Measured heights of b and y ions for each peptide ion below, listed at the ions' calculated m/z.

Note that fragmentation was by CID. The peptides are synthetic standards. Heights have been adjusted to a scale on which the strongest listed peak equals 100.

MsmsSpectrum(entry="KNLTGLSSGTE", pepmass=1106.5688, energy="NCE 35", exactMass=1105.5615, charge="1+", msms=[(356.229, 3, "b3"), (393.162, 3, "y4"), (457.277, 12, "b4"), (480.194, 9, "y5"), (514.298, 14, "b5"), (593.278, 7, "y6"), (627.382, 87, "b6"), (650.299, 12, "y7"), (714.414, 45, "b7"), (751.347, 33, "y8"), (801.446, 46, "b8"), (858.468, 38, "b9"), (864.431, 32, "y9"), (959.516, 100, "b10"), (978.474, 39, "y10")])

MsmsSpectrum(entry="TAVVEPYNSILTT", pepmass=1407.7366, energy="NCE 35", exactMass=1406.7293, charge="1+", msms=[(447.281, 1, "y4"), (500.271, 3, "b5"), (534.313, 1, "y5"), (597.324, 2, "b6"), (648.356, 2, "y6"), (760.388, 10, "b7"), (811.420, 2, "y7"), (874.430, 11, "b8"), (908.472, 97, "y8"), (961.463, 16, "b9"), (1037.515, 32, "y9"), (1074.547, 72, "b10"), (1136.583, 15, "y10"), (1187.631, 85, "b11"), (1235.652, 13, "y11"), (1288.678, 100, "b12"), (1306.689, 2, "y12")])

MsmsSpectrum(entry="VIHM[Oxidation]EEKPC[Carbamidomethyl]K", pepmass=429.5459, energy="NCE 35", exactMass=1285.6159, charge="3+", msms=[(147.113, 1, "y1"), (202.602, 1, "y3++"), (213.160, 8, "b2"), (249.131, 3, "b4++"), (266.649, 1, "y4++"), (307.143, 1, "y2"), (313.652, 1, "b5++"), (331.171, 6, "y5++"), (350.219, 2, "b3"), (378.173, 1, "b6++"), (395.692, 2, "y6++"), (404.196, 6, "y3"), (442.221, 1, "b7++"), (469.210, 8, "y7++"), (490.747, 1, "b8++"), (497.254, 2, "b4"), (532.291, 2, "y4"), (537.739, 100, "y8++"), (570.762, 2, "b9++"), (594.281, 19, "y9++"), (626.297, 5, "b5"), (661.334, 1, "y5"), (755.339, 2, "b6"), (790.376, 1, "y6"), (883.434, 1, "b7"), (937.412, 1, "y7")])

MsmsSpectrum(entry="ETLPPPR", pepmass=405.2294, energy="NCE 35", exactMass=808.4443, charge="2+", msms=[(175.119, 1, "y1"), (231.098, 2, "b2"), (233.642, 100, "y4++"), (272.172, 4, "y2"), (290.184, 9, "y5++"), (340.708, 1, "y6++"), (344.182, 14, "b3"), (369.224, 34, "y3"), (441.234, 1, "b4"), (466.277, 51, "y4"), (538.287, 1, "b5"), (579.361, 6, "y5"), (635.340, 1, "b6"), (680.409, 1, "y6")])

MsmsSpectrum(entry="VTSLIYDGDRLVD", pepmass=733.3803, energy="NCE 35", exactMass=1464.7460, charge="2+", msms=[(233.113, 4, "y2"), (288.155, 1, "b3"), (346.197, 2, "y3"), (395.190, 1, "y7++"), (401.239, 3, "b4"), (502.298, 3, "y4"), (514.324, 12, "b5"), (533.264, 1, "y9++"), (560.785, 35, "b10++"), (617.325, 53, "y5"), (617.327, 53, "b11++"), (633.322, 2, "y11++"), (666.862, 100, "b12++"), (674.347, 10, "y6"), (677.387, 5, "b6"), (789.374, 14, "y7"), (792.414, 6, "b7"), (849.435, 1, "b8"), (952.437, 47, "y8"), (964.462, 2, "b9"), (1065.521, 13, "y9"), (1120.563, 18, "b10"), (1178.605, 2, "y10"), (1233.647, 45, "b11"), (1265.637, 4, "y11"), (1332.716, 1, "b12"), (1366.685, 1, "y12")])

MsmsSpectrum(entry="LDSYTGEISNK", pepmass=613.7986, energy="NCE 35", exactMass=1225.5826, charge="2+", msms=[(229.118, 13, "b2"), (261.156, 5, "y2"), (316.150, 7, "b3"), (324.172, 1, "y6++"), (348.188, 20, "y3"), (456.227, 1, "y8++"), (461.272, 34, "y4"), (479.214, 8, "b4"), (499.743, 7, "y9++"), (557.257, 3, "y10++"), (580.261, 11, "b5"), (590.314, 6, "y5"), (637.283, 1, "b6"), (647.336, 51, "y6"), (748.384, 100, "y7"), (766.325, 9, "b7"), (879.409, 12, "b8"), (911.447, 17, "y8"), (966.441, 7, "b9"), (998.479, 54, "y9"), (1080.484, 5, "b10"), (1113.506, 8, "y10")])

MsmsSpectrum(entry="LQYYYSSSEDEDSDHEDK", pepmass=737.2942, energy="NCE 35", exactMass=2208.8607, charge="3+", msms=[(242.150, 36, "b2"), (262.140, 3, "y2"), (365.654, 3, "y6++"), (391.182, 3, "y3"), (405.213, 17, "b3"), (423.167, 2, "y7++"), (487.689, 5, "y8++"), (528.241, 4, "y4"), (545.202, 3, "y9++"), (568.277, 5, "b4"), (643.268, 4, "y5"), (653.239, 7, "y11++"), (696.755, 13, "y12++"), (730.300, 6, "y6"), (731.340, 2, "b5"), (818.372, 2, "b6"), (821.803, 60, "y14++"), (845.327, 3, "y7"), (903.335, 100, "y15++"), (905.404, 2, "b7"), (974.370, 12, "y8"), (974.871, 12, "b16++"), (1032.385, 5, "b17++"), (1048.896, 12, "y17++"), (1089.397, 4, "y9"), (1121.479, 1, "b9"), (1218.439, 2, "y10"), (1236.505, 1, "b10"), (1365.548, 1, "b11"), (1392.503, 1, "y12"), (1479.535, 1, "y13"), (1480.575, 1, "b12"), (1642.599, 1, "y14"), (1682.634, 1, "b14")])

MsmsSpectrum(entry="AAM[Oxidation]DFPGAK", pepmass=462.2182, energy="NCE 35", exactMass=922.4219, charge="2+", msms=[(143.081, 3, "b2"), (147.113, 1, "y1"), (218.150, 1, "y2"), (260.150, 1, "y5++"), (275.171, 2, "y3"), (290.117, 6, "b3"), (372.224, 17, "y4"), (391.181, 100, "y7++"), (405.144, 8, "b4"), (426.700, 25, "y8++"), (519.293, 11, "y5"), (552.212, 7, "b5"), (634.320, 37, "y6"), (649.265, 1, "b6"), (706.286, 1, "b7"), (777.324, 3, "b8"), (781.355, 26, "y7"), (852.392, 1, "y8")])

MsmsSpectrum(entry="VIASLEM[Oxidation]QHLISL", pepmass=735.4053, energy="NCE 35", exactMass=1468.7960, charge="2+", msms=[(213.160, 1, "b2"), (219.134, 8, "y2"), (284.197, 3, "b3"), (332.218, 1, "y3"), (371.229, 3, "b4"), (429.231, 1, "y7++"), (445.302, 1, "y4"), (484.313, 5, "b5"), (513.258, 4, "b9++"), (550.294, 1, "y9++"), (569.800, 61, "b10++"), (582.361, 6, "y5"), (593.810, 1, "y10++"), (613.356, 9, "b6"), (626.342, 100, "b11++"), (629.329, 12, "y11++"), (669.858, 45, "b12++"), (685.871, 1, "y12++"), (710.420, 2, "y6"), (760.391, 2, "b7"), (857.455, 8, "y7"), (888.450, 2, "b8"), (986.498, 14, "y8"), (1025.508, 8, "b9"), (1099.582, 4, "y9"), (1138.593, 18, "b10"), (1186.614, 9, "y10"), (1251.677, 53, "b11"), (1257.651, 8, "y11"), (1338.709, 1, "b12")])